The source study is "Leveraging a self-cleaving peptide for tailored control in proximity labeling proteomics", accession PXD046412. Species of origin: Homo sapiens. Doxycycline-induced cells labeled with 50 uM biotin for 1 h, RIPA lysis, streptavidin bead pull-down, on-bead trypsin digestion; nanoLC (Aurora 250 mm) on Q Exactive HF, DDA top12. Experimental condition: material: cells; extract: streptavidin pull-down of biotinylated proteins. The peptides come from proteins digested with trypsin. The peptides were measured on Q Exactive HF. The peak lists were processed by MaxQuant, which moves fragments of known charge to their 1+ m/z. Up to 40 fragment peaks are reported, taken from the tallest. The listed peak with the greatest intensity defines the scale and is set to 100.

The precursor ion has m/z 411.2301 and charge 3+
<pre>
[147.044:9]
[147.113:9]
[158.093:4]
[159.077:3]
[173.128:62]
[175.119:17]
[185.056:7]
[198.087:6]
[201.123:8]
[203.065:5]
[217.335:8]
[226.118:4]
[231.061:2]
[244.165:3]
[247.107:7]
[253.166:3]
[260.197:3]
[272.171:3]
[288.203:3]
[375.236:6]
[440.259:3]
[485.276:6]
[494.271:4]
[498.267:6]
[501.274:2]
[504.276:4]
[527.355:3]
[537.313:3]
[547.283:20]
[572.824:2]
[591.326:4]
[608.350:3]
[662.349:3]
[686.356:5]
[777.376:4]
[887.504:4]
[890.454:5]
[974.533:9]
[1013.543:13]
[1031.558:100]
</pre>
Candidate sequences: {"SLVVFRNGDPK": 0.85, "anything else": 0.15}
Monoisotopic mass: 1230.6721 Da
Precursor error: -2.9 ppm
Intensity explained: 54%
Bonds covered: 5 of 10
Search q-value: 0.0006
Species: Homo sapiens
Marked peaks: y9 (1031.558), a2 (173.128), y9-18 (1013.543), y1 (147.113), b2 (201.123), y6 (686.356), y2 (244.165), y10^2 (572.824)